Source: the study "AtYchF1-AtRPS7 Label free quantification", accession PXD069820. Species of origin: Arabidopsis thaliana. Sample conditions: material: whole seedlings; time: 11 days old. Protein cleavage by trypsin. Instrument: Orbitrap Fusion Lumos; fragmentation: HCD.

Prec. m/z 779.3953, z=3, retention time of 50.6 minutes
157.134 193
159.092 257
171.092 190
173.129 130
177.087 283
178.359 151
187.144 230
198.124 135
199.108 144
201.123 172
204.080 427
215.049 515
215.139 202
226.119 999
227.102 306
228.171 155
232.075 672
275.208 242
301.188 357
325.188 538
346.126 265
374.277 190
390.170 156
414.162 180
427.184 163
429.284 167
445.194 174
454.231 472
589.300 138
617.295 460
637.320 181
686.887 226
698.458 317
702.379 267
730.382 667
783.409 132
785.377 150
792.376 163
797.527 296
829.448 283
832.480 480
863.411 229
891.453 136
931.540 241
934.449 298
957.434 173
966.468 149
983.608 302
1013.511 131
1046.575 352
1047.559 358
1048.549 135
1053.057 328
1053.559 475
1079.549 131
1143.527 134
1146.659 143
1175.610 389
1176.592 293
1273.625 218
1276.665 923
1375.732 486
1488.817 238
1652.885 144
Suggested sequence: AC[+57.0215]PQVEYLVTEDVSEEIVKK (very high)
Formula: C102H166N24O36S
Bonds covered: 10 of 19
Peptide ends: one end was not made by the enzyme
Order taken from the database: A1-C2, P3-Y7, S14-I17
Fragment annotation:
1276.665  y11
232.075  b2
730.382  int. PQVEYL
325.188  int. PQV
1375.732  y12
832.480  y7
1053.559  y18²⁺ iso1
454.231  int. PQVE
617.295  int. PQVEY
204.080  a2
1175.610  y10
1046.575  y9
1053.057  y18²⁺
346.126  int. TED
275.208  y2
931.540  y8
1488.817  y13
374.277  y3
445.194  int. VTED